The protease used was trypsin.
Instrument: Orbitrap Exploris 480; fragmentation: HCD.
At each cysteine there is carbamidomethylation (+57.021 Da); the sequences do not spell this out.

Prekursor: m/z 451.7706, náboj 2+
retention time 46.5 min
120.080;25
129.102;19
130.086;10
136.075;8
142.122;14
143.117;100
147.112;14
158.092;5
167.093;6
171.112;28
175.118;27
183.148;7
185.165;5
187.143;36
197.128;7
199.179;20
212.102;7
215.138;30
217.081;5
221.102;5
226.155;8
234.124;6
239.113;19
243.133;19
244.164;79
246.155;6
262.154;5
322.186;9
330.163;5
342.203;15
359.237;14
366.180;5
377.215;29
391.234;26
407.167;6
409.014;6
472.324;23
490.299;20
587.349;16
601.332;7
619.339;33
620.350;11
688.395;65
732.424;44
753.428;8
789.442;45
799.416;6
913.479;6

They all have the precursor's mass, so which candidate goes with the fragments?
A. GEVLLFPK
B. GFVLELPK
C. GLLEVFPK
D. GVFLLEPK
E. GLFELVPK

Candidate C, GLLEVFPK.

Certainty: confident
Ion assignments: y1 (147.112); y2 (244.164); y3 (391.234); y4 (490.299); y5 (619.339); y6 (732.424); b2 (171.112); y1-H2O (129.102); y1-NH3 (130.086); y2-H2O (226.155); y5-H2O (601.332); a2 (143.117); int. LE-CO (215.138); int. LE (243.133); F immonium (120.080)